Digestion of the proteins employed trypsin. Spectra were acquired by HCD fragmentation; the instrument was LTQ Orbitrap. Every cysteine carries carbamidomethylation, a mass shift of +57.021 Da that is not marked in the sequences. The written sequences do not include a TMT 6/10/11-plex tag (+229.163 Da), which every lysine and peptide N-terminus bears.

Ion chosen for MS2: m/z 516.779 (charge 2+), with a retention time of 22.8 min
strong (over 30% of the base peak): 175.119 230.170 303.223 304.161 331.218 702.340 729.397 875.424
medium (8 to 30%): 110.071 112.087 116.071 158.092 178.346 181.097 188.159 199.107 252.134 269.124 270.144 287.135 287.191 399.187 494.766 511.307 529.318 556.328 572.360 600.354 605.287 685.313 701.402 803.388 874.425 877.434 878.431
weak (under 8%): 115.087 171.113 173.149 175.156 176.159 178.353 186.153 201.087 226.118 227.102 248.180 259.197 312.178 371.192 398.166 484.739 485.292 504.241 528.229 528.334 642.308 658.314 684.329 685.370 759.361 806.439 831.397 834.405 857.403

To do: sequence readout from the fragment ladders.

In neutral form, the 2+ precursor at m/z 516.779 has a mass of 1031.543 Da.

Start at 19.018 (water plus a proton) and follow the y series from the C-terminus:
y1 175.119: +156.101 = R
y2 304.161: +129.042 = E
y4 504.241: +200.080 = a gap that could be A + E
y5 605.287: +101.046 = T
y6 702.340: +97.053 = P
Delta (MH+ - last y): 330.21 = T with the terminal +229.16

b series, N-terminal end first, starting from the mass of a proton (1.007):
b1 331.218: +330.211 = T with the terminal +229.16
b3 529.318: +198.100 = a gap that could be P + T
b4 600.354: +71.036 = A
b5 729.397: +129.043 = E
The gap from the last b ion to the whole peptide (MH+, less water) is 285.14, which corresponds to a gap that could be E + R, or V + W

Calculated mass 1031.545 Da; matched peptide TPTAEER.

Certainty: 99%
Marked peaks: [(175.119, "y(1)"), (304.161, "y(2)"), (230.170, "intact tag"), (702.340, "y(6)"), (331.218, "b(1)"), (303.223, "a(1)"), (729.397, "b(5)"), (600.354, "b(4)"), (158.092, "y(1)-NH3"), (529.318, "b(3)"), (701.402, "a(5)"), (685.313, "y(6)-NH3"), (399.187, "internal PTAE"), (572.360, "a(4)"), (252.134, "internal PTA-H2O"), (287.135, "y(2)-NH3"), (199.107, "internal PT"), (511.307, "b(3)-H2O"), (605.287, "y(5)"), (112.087, "R-NH3 immonium"), (270.144, "internal PTA"), (181.097, "internal PT-H2O"), (504.241, "y(4)"), (201.087, "internal AE"), (171.113, "internal PT-CO"), (528.229, "internal PTAEE"), (684.329, "y(6)-H2O")]